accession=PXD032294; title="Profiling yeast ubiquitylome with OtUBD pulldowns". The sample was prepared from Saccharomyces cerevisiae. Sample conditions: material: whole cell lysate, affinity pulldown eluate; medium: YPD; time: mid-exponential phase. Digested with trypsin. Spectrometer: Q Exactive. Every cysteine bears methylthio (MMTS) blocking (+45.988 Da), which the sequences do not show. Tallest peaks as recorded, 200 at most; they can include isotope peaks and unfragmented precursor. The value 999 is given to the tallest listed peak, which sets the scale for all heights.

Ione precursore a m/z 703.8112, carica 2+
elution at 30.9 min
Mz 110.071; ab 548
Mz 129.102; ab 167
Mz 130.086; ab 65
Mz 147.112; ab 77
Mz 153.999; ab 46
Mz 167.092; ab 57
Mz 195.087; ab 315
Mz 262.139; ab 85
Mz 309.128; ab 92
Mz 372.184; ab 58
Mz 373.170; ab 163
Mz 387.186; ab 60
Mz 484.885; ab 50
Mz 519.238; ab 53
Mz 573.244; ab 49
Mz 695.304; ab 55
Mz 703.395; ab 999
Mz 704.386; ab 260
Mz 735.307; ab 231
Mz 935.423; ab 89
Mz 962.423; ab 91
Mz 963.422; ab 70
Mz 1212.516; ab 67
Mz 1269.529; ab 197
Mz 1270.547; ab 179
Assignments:
- 147.112: y1
- 262.139: y2
- 519.238: y4
- 735.307: y6
- 935.423: y8
- 1212.516: y10
- 1269.529: y11
- 195.087: b2
- 309.128: b3
- 573.244: b5
- 129.102: y1-H2O
- 130.086: y1-NH3
- 372.184: y3-H2O
- 373.170: y3-NH3
- 167.092: a2
- 695.304: p-NH3 2+
- 110.071: imm(H)
Best match: HGNYTVSEEQDK
Probability correct: 99%
Monoisotopic mass: 1405.6110 Da | Precursor mass error: -2.2 ppm | Bonds covered: 9 of 11 | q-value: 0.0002 | Protein: Manganese transporter SMF1 (SMF1, P38925) | Taxon: Saccharomyces cerevisiae | Order taken from the database: S7-E8, E9-Q10